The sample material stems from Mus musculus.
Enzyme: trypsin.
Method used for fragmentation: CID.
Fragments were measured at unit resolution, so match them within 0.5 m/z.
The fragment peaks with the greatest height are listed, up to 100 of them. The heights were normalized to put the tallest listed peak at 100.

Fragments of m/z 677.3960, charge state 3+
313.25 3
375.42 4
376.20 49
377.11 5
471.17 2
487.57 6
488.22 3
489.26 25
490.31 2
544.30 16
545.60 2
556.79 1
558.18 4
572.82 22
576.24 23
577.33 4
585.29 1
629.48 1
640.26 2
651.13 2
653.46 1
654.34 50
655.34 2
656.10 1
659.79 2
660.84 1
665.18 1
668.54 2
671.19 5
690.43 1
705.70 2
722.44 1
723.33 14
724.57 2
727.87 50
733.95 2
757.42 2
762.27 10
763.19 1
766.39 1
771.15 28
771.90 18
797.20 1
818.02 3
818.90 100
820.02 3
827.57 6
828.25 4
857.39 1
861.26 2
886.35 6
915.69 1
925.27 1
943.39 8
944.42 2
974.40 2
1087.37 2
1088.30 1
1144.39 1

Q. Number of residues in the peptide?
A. 14 residues long.

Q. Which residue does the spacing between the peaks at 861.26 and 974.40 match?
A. The residue matching the gap of 113.14 is leucine or isoleucine (L/I), residue mass 113.08.

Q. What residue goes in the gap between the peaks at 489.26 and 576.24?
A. Peak-to-peak difference 86.98; matches serine (S), residue mass 87.03.

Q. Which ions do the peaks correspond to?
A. 376.20 y1 | 377.11 y1 isotope | 471.17 y2-H2O | 487.57 b7++ | 489.26 y2 | 490.31 y2 isotope | 544.30 b8++ | 558.18 y3-H2O | 572.82 b9++ | 576.24 y3 | 577.33 y3 isotope | 654.34 b10++ | 723.33 y4 | 727.87 b11++ | 762.27 b12-H2O++ | 771.15 b12++ | 818.90 b13-H2O++ | 861.26 b6 | 886.35 y5 | 943.39 y6 | 944.42 y6 isotope | 974.40 b7 | 1087.37 b8 | 1088.30 b8 isotope

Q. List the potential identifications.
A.
  (+229.16)-AAQFVDLLGYFSLK(+229.16) (0.99)

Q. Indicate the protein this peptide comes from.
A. E3 ubiquitin-protein ligase UBR4 (Ubr4, A2AN08), residues 3462 to 3475.

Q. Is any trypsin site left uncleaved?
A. Zero missed sites.